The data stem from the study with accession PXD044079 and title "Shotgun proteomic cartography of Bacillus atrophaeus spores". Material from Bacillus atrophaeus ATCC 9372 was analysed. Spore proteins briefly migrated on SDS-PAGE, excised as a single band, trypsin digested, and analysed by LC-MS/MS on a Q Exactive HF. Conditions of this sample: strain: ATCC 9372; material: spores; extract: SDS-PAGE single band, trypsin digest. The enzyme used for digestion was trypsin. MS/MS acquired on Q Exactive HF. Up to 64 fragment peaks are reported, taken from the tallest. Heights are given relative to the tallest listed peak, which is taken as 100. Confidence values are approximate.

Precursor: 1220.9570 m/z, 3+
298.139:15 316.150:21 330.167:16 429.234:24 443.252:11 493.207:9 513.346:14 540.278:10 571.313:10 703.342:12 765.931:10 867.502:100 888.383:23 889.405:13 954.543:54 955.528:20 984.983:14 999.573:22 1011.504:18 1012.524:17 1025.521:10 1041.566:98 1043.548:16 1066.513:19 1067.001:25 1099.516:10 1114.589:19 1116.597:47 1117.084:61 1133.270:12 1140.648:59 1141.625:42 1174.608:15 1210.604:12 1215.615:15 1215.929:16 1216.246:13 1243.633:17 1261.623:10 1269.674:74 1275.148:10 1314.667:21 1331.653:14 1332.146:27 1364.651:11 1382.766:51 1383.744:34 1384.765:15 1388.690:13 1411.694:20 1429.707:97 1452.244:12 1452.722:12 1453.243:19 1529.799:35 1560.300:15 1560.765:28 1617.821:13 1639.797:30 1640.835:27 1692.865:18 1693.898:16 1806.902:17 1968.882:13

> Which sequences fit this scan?
* VSELLSEKLDEADPISQNYFLEVSSPGAERPLK (firm)

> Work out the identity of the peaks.
m/z 298.139: b3-H2O
m/z 316.150: b3
m/z 330.167: int(SEL)
m/z 429.234: b4
m/z 443.252: int(SELL)
m/z 513.346: y4
m/z 540.278: int(PISQN)
m/z 703.342: int(PISQNY)
m/z 867.502: y8
m/z 954.543: y9
m/z 984.983: b18 2+
m/z 999.573: b9
m/z 1011.504: y18 2+
m/z 1041.566: y10
m/z 1066.513: b19 2+
m/z 1114.589: b10
m/z 1116.597: y20 2+
m/z 1140.648: y11
m/z 1243.633: b11
m/z 1269.674: y12
m/z 1314.667: b12
m/z 1331.653: y24 2+
m/z 1332.146: y24 2+ iso1
m/z 1382.766: y13
m/z 1388.690: b25-H2O 2+
m/z 1411.694: b13-H2O
m/z 1429.707: b13
m/z 1452.244: y26 2+
m/z 1560.300: y28 2+
m/z 1692.865: y15

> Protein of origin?
Ribosome maturation factor RimP (rimP, A0ABM5LWW4), residues 56 to 88.

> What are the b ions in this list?
b3, b4, b9, b10, b11, b12, b13, b18 and b19.

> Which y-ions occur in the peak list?
y4, y8, y9, y10, y11, y12, y13, y15, y18, y20, y24, y26 and y28.